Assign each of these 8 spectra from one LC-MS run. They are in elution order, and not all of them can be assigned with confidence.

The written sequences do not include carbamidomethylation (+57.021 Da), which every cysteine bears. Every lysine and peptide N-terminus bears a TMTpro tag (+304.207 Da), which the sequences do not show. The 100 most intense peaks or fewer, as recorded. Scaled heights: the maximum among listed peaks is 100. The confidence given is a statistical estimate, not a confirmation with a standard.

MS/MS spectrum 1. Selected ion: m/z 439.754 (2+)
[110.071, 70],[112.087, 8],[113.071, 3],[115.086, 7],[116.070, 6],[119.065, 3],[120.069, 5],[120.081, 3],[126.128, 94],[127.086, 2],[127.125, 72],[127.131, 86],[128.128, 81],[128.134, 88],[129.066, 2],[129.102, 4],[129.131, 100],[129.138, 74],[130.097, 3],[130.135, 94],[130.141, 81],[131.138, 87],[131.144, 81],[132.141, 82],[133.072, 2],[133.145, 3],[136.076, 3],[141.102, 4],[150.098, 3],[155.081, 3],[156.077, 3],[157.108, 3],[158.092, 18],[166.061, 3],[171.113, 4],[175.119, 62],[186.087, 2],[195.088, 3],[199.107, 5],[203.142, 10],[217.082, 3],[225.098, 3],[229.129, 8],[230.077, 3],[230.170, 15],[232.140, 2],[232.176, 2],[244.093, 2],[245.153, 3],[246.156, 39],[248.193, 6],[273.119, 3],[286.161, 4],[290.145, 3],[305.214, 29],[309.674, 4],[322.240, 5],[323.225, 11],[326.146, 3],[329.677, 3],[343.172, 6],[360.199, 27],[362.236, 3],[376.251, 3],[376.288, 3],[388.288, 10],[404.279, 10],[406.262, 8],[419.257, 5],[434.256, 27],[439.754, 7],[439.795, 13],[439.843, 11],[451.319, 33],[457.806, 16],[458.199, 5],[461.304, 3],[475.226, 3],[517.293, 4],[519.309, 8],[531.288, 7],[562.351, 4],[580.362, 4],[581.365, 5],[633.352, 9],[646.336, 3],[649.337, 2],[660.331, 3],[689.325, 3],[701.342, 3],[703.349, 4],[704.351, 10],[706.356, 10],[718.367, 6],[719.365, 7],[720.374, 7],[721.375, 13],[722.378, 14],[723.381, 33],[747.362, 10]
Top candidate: unassigned
Precursor neutral mass: 877.493 Da

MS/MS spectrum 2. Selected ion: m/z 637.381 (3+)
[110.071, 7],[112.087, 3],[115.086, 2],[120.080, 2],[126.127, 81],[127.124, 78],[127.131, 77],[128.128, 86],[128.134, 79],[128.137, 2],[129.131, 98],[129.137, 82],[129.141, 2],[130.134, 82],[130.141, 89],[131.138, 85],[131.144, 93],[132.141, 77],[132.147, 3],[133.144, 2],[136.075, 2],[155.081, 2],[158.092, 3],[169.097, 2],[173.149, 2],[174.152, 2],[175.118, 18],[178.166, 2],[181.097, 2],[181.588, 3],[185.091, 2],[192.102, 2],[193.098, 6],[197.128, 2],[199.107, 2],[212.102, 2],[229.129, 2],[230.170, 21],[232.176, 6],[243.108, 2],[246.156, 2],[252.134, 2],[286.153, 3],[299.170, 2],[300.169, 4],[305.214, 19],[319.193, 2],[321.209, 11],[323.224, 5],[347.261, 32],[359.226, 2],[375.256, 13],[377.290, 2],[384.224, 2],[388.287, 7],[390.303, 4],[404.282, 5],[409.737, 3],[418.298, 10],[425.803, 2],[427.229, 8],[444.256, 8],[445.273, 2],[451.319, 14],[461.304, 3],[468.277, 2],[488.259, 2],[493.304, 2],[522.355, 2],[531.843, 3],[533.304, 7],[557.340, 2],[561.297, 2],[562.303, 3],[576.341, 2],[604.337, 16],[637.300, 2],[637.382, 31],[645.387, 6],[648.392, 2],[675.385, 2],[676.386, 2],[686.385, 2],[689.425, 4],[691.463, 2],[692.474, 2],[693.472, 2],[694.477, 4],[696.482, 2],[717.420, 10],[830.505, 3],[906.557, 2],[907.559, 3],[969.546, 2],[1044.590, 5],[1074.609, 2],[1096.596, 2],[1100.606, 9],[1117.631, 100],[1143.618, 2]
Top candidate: no peptide assigned
Precursor neutral mass: 1909.121 Da
Part of the spectrum fits: GGGQIIPTAR (2+), giving 175.118 y_1, 246.156 y_2, 444.256 y_4, 557.340 y_5, 604.337 b_4, 717.420 b_5, 830.505 b_6

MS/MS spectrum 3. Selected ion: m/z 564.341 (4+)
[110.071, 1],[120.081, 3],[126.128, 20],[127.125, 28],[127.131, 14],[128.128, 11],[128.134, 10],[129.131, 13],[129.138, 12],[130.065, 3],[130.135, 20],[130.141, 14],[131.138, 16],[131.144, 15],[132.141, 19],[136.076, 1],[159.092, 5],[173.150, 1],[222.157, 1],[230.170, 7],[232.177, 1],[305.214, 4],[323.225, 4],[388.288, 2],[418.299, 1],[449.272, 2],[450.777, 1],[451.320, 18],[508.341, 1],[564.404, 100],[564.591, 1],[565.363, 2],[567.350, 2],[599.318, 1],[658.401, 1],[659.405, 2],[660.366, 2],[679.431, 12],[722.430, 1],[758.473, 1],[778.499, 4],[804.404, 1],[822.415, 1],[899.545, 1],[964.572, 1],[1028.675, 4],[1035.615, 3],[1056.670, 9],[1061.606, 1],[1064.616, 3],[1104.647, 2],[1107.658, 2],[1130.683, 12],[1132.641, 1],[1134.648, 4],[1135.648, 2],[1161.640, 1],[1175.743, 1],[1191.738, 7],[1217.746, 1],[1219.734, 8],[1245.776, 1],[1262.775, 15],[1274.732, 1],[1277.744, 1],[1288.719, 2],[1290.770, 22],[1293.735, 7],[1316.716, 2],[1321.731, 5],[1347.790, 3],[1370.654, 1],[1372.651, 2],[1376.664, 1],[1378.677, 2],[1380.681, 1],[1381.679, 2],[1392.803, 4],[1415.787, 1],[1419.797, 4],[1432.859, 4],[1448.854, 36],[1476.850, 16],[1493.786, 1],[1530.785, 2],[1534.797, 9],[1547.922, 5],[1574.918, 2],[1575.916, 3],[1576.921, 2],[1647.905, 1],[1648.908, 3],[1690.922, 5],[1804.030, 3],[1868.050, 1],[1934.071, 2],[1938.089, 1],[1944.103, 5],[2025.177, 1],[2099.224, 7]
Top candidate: unknown
Precursor neutral mass: 2253.335 Da

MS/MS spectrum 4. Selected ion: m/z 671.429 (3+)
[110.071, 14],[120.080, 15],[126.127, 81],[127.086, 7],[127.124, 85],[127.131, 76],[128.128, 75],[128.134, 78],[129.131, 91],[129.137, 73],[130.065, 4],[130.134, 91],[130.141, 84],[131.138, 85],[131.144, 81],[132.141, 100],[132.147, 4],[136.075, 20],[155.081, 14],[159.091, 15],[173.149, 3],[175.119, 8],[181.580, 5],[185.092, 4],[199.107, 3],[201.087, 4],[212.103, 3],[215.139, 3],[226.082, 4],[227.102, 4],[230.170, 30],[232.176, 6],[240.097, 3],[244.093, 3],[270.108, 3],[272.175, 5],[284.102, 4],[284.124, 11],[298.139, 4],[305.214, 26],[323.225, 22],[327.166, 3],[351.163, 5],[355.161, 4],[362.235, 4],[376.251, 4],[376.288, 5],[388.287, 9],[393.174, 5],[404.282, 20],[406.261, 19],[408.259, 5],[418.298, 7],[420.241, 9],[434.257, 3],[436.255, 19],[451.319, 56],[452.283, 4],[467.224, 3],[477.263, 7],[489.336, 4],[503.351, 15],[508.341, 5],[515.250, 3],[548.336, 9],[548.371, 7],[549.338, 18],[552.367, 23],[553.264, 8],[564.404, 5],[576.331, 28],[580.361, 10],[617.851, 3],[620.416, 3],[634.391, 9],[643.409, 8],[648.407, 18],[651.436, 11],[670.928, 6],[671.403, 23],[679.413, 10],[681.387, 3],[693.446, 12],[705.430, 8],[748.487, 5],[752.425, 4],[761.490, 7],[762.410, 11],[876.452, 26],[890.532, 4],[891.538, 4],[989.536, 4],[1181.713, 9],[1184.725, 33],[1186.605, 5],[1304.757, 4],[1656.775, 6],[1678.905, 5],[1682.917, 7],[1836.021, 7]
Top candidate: none found
Precursor neutral mass: 2011.265 Da

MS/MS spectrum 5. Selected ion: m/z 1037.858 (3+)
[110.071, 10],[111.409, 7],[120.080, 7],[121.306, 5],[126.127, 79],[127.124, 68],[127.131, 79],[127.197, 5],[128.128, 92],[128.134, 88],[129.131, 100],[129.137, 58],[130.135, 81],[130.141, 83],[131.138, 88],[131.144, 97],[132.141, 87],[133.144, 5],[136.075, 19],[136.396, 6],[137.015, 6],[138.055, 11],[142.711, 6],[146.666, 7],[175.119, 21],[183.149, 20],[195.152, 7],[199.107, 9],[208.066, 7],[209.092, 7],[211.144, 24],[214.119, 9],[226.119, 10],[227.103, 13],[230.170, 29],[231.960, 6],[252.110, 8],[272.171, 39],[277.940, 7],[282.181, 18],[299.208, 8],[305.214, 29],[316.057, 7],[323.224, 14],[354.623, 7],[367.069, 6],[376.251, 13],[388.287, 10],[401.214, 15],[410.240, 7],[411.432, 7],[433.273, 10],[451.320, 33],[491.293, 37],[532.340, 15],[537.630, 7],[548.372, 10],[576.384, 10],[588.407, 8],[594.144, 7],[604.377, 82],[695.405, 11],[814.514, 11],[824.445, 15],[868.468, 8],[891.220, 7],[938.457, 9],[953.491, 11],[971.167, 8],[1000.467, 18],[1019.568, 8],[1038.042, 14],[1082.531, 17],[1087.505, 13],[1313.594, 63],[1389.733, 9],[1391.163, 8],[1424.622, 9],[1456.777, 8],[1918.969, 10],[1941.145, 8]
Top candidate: WIPLSSDSQAPLAQPESPTASAGDEPR, 90%
Formula: C129[13C]7H212N34[15N]2O47 | Precursor neutral mass: 3110.552 Da
Fragment annotation: 126.127 reporter, 127.124 reporter, 127.131 reporter, 128.128 reporter, 128.134 reporter, 129.131 reporter, 129.137 reporter, 130.135 reporter, 130.141 reporter, 131.138 reporter, 131.144 reporter, 132.141 reporter, 133.144 reporter, 175.119 y_1, 272.171 y_2, 282.181 internal APL, 305.214 tag ion, 401.214 y_3, 410.240 internal QAPL, 491.293 b_1, 576.384 a_2, 604.377 b_2, 814.514 b_4, 1000.467 y_10, 1087.505 y_11, 1313.594 y_13, 1389.733 b_10, 1424.622 y_14-NH3

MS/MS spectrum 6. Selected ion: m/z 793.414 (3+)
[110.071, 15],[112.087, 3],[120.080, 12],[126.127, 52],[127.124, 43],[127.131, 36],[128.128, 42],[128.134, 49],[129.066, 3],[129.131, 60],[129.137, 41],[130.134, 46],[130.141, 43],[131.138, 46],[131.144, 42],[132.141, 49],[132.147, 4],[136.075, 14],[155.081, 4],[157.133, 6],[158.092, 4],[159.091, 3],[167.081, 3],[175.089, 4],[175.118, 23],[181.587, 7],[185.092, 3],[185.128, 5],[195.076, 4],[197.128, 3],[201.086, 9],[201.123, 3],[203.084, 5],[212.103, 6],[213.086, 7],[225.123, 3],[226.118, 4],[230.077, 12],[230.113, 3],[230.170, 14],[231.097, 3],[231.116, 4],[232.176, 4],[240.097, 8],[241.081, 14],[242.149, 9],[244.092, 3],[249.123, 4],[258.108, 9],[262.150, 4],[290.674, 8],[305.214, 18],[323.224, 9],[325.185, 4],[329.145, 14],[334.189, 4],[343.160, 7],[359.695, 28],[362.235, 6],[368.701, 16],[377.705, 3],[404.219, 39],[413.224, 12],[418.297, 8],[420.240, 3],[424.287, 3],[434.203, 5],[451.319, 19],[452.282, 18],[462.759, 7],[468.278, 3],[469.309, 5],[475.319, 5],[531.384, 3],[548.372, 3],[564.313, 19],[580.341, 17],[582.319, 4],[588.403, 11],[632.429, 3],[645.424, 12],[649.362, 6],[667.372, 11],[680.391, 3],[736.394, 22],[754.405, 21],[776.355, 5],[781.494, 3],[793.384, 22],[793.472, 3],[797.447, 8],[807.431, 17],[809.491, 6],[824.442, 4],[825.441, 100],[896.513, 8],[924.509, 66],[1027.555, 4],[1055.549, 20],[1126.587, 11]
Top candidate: none found
Precursor neutral mass: 2377.220 Da

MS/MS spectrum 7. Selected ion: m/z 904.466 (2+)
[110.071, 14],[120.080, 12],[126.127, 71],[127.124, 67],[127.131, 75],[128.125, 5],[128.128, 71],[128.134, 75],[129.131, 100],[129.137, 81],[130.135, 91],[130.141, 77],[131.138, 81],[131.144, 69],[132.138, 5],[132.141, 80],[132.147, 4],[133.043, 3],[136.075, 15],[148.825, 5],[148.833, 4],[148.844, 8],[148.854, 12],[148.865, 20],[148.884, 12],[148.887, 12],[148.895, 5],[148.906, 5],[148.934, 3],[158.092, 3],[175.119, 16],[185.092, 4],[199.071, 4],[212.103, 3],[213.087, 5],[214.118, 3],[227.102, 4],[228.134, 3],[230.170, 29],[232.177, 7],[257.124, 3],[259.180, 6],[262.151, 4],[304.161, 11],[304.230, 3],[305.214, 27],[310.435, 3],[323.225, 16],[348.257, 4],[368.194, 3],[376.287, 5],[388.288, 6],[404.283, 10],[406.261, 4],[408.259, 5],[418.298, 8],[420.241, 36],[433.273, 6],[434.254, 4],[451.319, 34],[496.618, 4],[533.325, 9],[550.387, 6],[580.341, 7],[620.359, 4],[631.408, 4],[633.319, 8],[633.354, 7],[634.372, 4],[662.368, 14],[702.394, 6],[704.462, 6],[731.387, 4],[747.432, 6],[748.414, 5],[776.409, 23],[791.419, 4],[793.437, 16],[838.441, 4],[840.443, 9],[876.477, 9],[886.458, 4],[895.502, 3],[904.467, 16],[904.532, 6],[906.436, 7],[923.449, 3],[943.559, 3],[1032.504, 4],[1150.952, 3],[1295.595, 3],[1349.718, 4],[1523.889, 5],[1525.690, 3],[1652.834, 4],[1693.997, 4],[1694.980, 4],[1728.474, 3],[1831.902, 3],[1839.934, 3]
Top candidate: no confident match
Precursor neutral mass: 1806.917 Da

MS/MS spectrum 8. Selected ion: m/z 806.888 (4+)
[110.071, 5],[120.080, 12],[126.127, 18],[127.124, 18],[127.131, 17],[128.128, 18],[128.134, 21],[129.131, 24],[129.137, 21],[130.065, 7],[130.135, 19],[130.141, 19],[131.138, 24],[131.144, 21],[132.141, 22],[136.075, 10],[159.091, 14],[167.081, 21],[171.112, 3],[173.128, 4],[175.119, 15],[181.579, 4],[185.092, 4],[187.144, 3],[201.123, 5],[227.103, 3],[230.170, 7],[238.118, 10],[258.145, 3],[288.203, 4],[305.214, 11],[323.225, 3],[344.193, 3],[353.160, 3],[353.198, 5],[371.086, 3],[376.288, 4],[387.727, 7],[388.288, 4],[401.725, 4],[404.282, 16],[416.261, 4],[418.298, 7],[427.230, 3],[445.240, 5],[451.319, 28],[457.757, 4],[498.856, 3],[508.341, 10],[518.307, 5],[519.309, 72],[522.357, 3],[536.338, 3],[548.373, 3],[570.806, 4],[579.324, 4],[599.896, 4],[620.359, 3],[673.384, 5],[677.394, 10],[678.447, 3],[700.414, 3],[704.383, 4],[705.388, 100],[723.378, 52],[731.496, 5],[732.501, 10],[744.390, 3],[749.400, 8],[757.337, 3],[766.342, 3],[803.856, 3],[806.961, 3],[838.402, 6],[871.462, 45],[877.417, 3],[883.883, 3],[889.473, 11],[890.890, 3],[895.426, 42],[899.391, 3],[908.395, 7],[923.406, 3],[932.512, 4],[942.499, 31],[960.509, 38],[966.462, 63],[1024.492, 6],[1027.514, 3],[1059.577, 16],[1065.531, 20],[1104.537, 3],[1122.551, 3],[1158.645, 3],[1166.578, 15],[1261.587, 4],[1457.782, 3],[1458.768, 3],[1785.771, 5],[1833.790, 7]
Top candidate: unidentified
Precursor neutral mass: 3223.523 Da

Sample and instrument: Organism of origin: Mus musculus. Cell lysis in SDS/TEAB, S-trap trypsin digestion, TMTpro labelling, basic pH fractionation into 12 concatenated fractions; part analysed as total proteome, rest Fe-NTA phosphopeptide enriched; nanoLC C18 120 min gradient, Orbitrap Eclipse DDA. The sample: material: chondrocytes; extract: total protein (unenriched); fraction: 05. The protein sample was treated with trypsin for digestion.